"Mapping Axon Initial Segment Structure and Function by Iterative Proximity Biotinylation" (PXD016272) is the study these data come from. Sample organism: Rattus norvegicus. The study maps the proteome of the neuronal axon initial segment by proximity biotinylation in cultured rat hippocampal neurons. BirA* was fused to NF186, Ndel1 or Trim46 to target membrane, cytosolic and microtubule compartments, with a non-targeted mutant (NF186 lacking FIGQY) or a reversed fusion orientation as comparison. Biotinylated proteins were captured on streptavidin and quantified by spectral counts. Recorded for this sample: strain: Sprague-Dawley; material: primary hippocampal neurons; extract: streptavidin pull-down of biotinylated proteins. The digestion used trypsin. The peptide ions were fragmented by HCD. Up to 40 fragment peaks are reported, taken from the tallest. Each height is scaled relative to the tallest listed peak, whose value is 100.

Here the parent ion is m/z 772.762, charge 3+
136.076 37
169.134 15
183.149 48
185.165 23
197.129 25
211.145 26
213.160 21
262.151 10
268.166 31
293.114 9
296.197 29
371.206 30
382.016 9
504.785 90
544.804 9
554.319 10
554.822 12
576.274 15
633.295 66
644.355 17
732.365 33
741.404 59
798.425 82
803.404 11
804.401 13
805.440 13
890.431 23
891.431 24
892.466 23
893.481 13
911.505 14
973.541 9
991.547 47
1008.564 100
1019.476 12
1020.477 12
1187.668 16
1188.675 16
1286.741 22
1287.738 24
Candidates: none found
Observed mass: 2315.264 Da